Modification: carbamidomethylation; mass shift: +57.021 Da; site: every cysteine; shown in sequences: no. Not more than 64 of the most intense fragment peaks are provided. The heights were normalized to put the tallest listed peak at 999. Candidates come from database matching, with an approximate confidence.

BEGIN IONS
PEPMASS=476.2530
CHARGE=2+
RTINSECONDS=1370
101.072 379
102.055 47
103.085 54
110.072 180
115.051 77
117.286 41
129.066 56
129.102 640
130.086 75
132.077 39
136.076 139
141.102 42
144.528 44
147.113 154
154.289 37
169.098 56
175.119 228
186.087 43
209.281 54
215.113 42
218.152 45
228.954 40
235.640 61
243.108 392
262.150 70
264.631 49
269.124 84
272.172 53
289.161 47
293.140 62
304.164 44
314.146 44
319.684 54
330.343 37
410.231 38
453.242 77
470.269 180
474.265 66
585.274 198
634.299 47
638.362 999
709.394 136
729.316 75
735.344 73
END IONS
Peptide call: GGQAPAPPTR
ID confidence: firm, 99%
Modified residues: none; Formula: C40H66N14O13; Monoisotopic mass: 950.4934 Da; Backbone bonds with an ion: 5 of 9; Taxon: Homo sapiens; Residues whose order the peaks leave open: P5-A6, P7-T9
Peak assignments: 175.119: y1 | 470.269: y4 | 638.362: y6 | 319.684: y6^2 | 709.394: y7 | 115.051: b2 | 243.108: b3 | 314.146: b4 | 453.242: y4-NH3 | 262.150: y5-H2O^2 | 410.231: y8-H2O^2 | 215.113: a3 | 141.102: AP-CO internal | 169.098: AP internal | 186.087: GQ internal | 101.072: imm. Q

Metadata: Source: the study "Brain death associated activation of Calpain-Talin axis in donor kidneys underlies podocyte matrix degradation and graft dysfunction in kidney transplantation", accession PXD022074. In terms of species, the sample is from Homo sapiens. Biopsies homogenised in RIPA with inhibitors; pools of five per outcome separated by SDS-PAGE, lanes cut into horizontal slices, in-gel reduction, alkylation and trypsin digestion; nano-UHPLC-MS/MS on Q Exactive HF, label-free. Sample details: run type: fraction series; material: kidney cortex biopsy, pooled; fraction: gel slice 09. Proteins were digested with trypsin. MS/MS acquired on Q Exactive HF.